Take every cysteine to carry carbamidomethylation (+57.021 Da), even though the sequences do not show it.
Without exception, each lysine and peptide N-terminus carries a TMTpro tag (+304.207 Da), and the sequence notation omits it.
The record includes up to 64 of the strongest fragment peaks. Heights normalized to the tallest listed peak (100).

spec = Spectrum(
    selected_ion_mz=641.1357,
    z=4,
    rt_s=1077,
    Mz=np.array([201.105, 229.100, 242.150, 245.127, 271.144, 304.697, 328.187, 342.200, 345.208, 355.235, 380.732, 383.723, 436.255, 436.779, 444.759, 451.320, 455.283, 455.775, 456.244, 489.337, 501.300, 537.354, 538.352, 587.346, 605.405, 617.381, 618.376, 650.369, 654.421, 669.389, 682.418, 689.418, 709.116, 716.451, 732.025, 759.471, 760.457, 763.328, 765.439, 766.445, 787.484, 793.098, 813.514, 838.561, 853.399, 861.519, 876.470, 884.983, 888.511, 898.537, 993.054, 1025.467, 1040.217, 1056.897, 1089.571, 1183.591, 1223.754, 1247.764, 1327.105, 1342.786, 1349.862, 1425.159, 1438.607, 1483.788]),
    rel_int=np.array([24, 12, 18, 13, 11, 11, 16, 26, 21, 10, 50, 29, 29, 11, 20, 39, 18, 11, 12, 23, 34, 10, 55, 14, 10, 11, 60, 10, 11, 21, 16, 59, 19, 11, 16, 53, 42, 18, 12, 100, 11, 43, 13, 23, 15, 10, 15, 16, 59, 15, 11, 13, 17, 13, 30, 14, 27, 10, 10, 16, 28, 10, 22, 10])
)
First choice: ALEAAQIIIDVLQLPMSK - 99%
PTMs: only the fixed ones | Explained intensity: 41% | Cleavages seen: 10 of 17 | Protein: Pseudouridine-5'-phosphatase (PUDP, Q08623) | Protein positions: 54-71 | Precursor neutral mass: 2560.514 Da | Residues the ladder does not order: A1-L2, I7-D10, V11-L14
Peak labels: 328.187 -> int IDV, 342.200 -> int IID, 355.235 -> int QII, 383.723 -> y4^2, 451.320 -> y1, 455.283 -> int IIID, 456.244 -> int DVLQ, 489.337 -> b2, 538.352 -> y2, 618.376 -> b3, 669.389 -> y3, 689.418 -> b4, 760.457 -> b5, 766.445 -> y4, 861.519 -> y5-H2O, 888.511 -> b6, 1342.786 -> b10

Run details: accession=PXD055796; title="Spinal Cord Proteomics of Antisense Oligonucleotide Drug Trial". In terms of species, the sample is from Homo sapiens. The protein sample was treated with trypsin for digestion. Data were collected with HCD fragmentation on Orbitrap Astral.